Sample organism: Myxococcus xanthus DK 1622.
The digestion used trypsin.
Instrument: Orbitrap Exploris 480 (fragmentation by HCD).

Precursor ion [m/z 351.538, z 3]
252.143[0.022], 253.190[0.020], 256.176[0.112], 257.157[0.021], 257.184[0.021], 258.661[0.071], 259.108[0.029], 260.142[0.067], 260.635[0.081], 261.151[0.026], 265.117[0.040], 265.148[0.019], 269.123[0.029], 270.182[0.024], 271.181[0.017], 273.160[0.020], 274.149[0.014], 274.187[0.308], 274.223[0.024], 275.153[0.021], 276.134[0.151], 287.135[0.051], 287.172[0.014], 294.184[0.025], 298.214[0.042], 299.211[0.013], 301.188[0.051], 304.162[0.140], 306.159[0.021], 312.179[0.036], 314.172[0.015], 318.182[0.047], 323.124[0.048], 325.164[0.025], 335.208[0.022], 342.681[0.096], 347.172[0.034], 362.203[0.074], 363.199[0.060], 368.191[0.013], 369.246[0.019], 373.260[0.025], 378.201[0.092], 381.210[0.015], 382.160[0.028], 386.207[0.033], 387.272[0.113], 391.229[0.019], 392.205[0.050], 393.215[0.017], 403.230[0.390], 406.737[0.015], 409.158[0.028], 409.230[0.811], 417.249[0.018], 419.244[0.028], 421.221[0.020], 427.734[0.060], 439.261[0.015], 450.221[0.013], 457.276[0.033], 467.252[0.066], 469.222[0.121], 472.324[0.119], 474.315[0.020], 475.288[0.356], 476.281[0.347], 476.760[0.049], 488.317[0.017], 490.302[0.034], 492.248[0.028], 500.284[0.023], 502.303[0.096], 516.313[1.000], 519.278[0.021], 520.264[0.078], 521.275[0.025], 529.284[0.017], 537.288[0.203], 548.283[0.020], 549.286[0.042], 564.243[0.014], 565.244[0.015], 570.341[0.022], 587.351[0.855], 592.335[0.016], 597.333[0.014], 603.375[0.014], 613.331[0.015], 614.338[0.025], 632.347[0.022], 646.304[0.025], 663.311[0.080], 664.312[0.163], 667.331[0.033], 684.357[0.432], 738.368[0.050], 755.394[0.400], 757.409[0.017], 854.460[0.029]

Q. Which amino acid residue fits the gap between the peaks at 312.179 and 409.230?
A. The observed gap, 97.051, agrees with the residue mass of proline (P), 97.053.

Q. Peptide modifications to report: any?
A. Negative.

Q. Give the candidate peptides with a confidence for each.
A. VVVAFQPHR (99%)

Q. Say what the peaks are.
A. y4-17^2 = 260.64, int VVA = 270.18, int FQ = 276.13, b3 = 298.21, y2 = 312.18, int VAF = 318.18, y5^2 = 342.68, int AFQ = 347.17, b4 = 369.25, y6^2 = 378.20, y3-17 = 392.21, y3 = 409.23, int VVAF = 417.25, y7^2 = 427.73, b5 = 516.31, y4-18 = 519.28, y4-17 = 520.26, y4 = 537.29, y5-17 = 667.33, y5 = 684.36, y6-17 = 738.37, y6 = 755.39, y7 = 854.46

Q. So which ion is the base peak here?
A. Ion: b5. m/z: 516.313. Corresponds to the first 5 residues (VVVAF), charge 1+.

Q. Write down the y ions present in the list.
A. y2, y3, y4, y5, y6 and y7.